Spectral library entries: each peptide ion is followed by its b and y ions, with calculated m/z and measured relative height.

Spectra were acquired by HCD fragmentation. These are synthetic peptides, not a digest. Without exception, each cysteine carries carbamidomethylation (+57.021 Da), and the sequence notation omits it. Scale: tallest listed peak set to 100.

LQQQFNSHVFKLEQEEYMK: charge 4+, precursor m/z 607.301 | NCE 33
- (147.11 98) y1
- (242.15 100) b2
- (278.15 55) y2
- (441.22 36) y3
- (527.60 11) y12(3+)
- (570.26 32) y4
- (594.62 21) y14(3+)
- (599.29 37) y9(2+)
- (643.65 16) y15(3+)
- (672.83 31) y10(2+)
- (699.30 28) y5
- (722.36 34) y11(2+)
- (760.70 27) b18(3+)
- (790.89 28) y12(2+)
- (827.36 46) y6
- (834.41 50) y13(2+)
- (891.43 38) y14(2+)
- (956.40 60) y7
- (964.96 54) y15(2+)
- (1069.49 61) y8
- (1197.58 12) y9
- (1344.65 32) y10

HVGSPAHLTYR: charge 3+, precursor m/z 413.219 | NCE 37
- (175.12 50) y1
- (237.13 47) b2
- (294.16 7) b3
- (338.18 12) y2
- (343.67 5) b7(2+)
- (345.19 39) y5(2+)
- (380.71 9) y6(2+)
- (381.19 40) b4
- (429.24 12) y7(2+)
- (439.23 66) y3
- (478.24 3) b5
- (532.27 3) b10(2+)
- (549.28 36) b6
- (552.31 100) y4
- (689.37 41) y5
- (760.41 23) y6
- (857.46 17) y7
- (944.49 2) y8
- (1001.52 6) y9

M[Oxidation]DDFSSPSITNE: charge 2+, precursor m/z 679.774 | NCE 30
- (148.06 34) y1
- (262.10 100) y2
- (263.07 50) b2
- (363.15 77) y3
- (378.10 90) b3
- (476.24 6) y4
- (525.16 66) b4
- (612.20 25) b5
- (660.32 66) y6
- (699.23 44) b6
- (747.35 8) y7
- (883.31 28) b8
- (996.40 7) b9

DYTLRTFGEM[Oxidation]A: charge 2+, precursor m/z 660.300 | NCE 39
- (237.09 100) y2
- (279.10 66) b2
- (366.13 3) y3
- (380.15 41) b3
- (423.15 4) y4
- (477.74 1) b8(2+)
- (493.23 2) b4
- (570.22 2) y5
- (649.33 35) b5
- (750.38 17) b6
- (827.37 10) y7
- (897.45 14) b7
- (954.47 30) b8
- (1041.50 14) y9
- (1083.51 69) b9

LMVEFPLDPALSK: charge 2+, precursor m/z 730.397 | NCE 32
- (147.11 2) y1
- (234.14 9) y2
- (245.13 83) b2
- (344.20 17) b3
- (347.23 6) y3
- (418.27 2) y4
- (420.74 18) y8(2+)
- (473.24 19) b4
- (494.28 17) y9(2+)
- (515.32 100) y5
- (620.31 2) b5
- (630.35 12) y6
- (717.36 1) b6
- (743.43 6) y7
- (830.45 1) b7
- (840.48 94) y8
- (945.48 1) b8
- (987.55 34) y9
- (1113.56 1) b10
- (1116.59 19) y10
- (1215.66 14) y11
- (1346.70 1) y12

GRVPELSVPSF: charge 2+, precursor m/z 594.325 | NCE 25
- (166.09 4) y1
- (214.13 1) b2
- (253.12 6) y2
- (313.20 1) b3
- (326.69 1) b6(2+)
- (350.17 100) y3
- (370.21 1) b7(2+)
- (419.74 2) b8(2+)
- (449.24 3) y4
- (468.27 3) b9(2+)
- (511.79 1) b10(2+)
- (536.27 1) y5
- (539.29 1) b5
- (649.36 1) y6
- (652.38 3) b6
- (739.41 6) b7
- (838.48 83) b8
- (875.45 1) y8
- (974.52 1) y9
- (1022.56 2) b10

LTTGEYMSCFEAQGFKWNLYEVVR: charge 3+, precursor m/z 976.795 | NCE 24
- (175.12 9) y1
- (215.14 28) b2
- (502.25 12) b5
- (705.88 8) y11(2+)
- (805.43 10) y13(2+)
- (869.95 12) y14(2+)
- (943.48 24) y15(2+)
- (1023.50 27) y16(2+)
- (1067.01 100) y17(2+)
- (1078.57 11) y8
- (1132.54 93) y18(2+)
- (1214.07 75) y19(2+)
- (1278.56 12) b21(2+)
- (1278.59 12) y20(2+)
- (1307.10 59) y21(2+)
- (1357.62 73) y22(2+)
- (1408.15 13) y23(2+)

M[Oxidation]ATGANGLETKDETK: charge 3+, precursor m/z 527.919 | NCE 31
- (147.11 22) y1
- (219.08 62) b2
- (248.16 45) y2
- (320.13 11) b3
- (361.19 21) y6(2+)
- (377.20 10) y3
- (425.71 4) y7(2+)
- (492.23 16) y4
- (510.76 25) y9(2+)
- (567.79 31) y10(2+)
- (603.30 17) y11(2+)
- (619.25 7) b7
- (620.33 9) y5
- (631.81 79) y12(2+)
- (682.34 100) y13(2+)
- (717.86 28) y14(2+)
- (721.37 31) y6
- (850.42 35) y7
- (963.50 5) y8
- (1020.52 10) y9
- (1134.56 7) y10

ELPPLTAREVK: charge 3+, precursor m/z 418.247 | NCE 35
- (147.11 15) y1
- (243.13 5) b2
- (246.18 12) y2
- (340.19 1) b3
- (352.21 4) y6(2+)
- (375.22 1) y3
- (408.75 8) y7(2+)
- (437.24 1) b4
- (457.28 100) y8(2+)
- (505.80 70) y9(2+)
- (602.36 6) y5
- (703.41 40) y6
- (816.49 21) y7
- (913.55 30) y8

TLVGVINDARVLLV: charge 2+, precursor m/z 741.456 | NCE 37
- (118.09 2) y1
- (215.14 100) b2
- (231.17 10) y2
- (314.21 9) b3
- (371.23 21) b4
- (470.30 5) b5
- (520.30 1) b10(2+)
- (583.38 1) b6
- (599.42 5) y5
- (670.46 54) y6
- (785.49 9) y7
- (883.49 1) b9
- (899.53 31) y8
- (1012.61 50) y9
- (1039.59 4) b10
- (1111.68 10) y10
- (1138.66 4) b11
- (1168.70 54) y11
- (1251.74 4) b12
- (1267.77 21) y12

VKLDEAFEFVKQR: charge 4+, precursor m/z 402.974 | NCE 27
- (175.12 7) y1
- (216.14 3) y3(2+)
- (228.17 5) b2
- (228.64 4) b4(2+)
- (265.67 4) y4(2+)
- (293.17 4) b5(2+)
- (303.18 14) y2
- (318.51 8) y7(3+)
- (328.68 2) b6(2+)
- (339.21 35) y5(2+)
- (341.25 2) b3
- (342.19 2) y8(3+)
- (385.20 4) y9(3+)
- (403.73 37) y6(2+)
- (431.27 37) y3
- (456.28 8) b4
- (461.24 1) y11(3+)
- (477.26 100) y7(2+)
- (503.94 50) y12(3+)
- (512.78 41) y8(2+)
- (530.34 27) y4
- (540.27 1) b9(2+)
- (577.30 9) y9(2+)
- (585.32 13) b5
- (634.82 18) y10(2+)
- (656.36 5) b6
- (677.41 37) y5
- (691.36 11) y11(2+)
- (803.43 1) b7
- (806.45 14) y6
- (932.47 1) b8
- (953.52 3) y7
- (1024.56 1) y8
- (1079.54 1) b9

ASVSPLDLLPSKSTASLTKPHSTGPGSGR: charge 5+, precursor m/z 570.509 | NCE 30
- (159.08 28) b2
- (175.12 22) y1
- (237.13 8) y5(2+)
- (258.14 9) b3
- (265.64 2) y6(2+)
- (345.18 13) b4
- (376.19 2) y4
- (428.21 3) y9(2+)
- (432.23 2) y13(3+)
- (442.23 3) b5
- (461.24 4) y14(3+)
- (473.25 5) y5
- (476.73 18) y10(2+)
- (530.27 11) y6
- (540.78 7) y11(2+)
- (547.62 3) y17(3+)
- (590.31 10) y18(3+)
- (591.30 16) y12(2+)
- (619.33 11) y19(3+)
- (631.32 7) y7
- (647.85 10) y13(2+)
- (651.68 100) y20(3+)
- (670.34 7) b7
- (689.37 29) y21(3+)
- (691.36 19) y14(2+)
- (718.35 8) y8
- (726.88 14) y15(2+)
- (727.07 7) y22(3+)
- (734.41 5) b15(2+)
- (765.41 39) y23(3+)
- (777.41 11) y16(2+)
- (777.92 10) b16(2+)
- (783.42 6) b8
- (803.10 13) y24(3+)
- (820.92 10) y17(2+)
- (835.45 9) y25(3+)
- (864.46 8) y26(3+)
- (884.99 3) b18(2+)
- (952.46 12) y10
- (977.01 12) y20(2+)

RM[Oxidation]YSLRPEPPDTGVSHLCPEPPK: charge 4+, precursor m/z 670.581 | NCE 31
- (147.11 18) y1
- (171.11 4) y3(2+)
- (244.17 43) y2
- (341.22 100) y3
- (412.22 7) b6(2+)
- (489.25 10) y8(2+)
- (525.26 20) b8(2+)
- (532.76 16) y9(2+)
- (544.27 5) y15(3+)
- (567.31 19) y5
- (573.79 6) b9(2+)
- (613.97 25) b16(3+)
- (651.66 16) b17(3+)
- (661.33 47) y12(2+)
- (679.83 30) b11(2+)
- (705.00 53) b18(3+)
- (727.34 26) y6
- (758.86 20) b13(2+)
- (780.37 71) b20(3+)
- (808.40 22) b14(2+)
- (815.90 9) y15(2+)
- (840.43 21) y7
- (851.91 29) b15(2+)
- (920.44 10) b16(2+)
- (977.49 12) y8

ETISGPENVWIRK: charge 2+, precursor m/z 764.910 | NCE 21
- (231.10 18) b2
- (303.21 17) y2
- (416.30 16) y3
- (549.81 24) y9(2+)
- (593.32 92) y10(2+)
- (602.38 24) y4
- (649.86 85) y11(2+)
- (691.86 20) b12(2+)
- (700.39 60) y12(2+)
- (1041.58 52) y8
- (1098.61 100) y9
- (1185.64 78) y10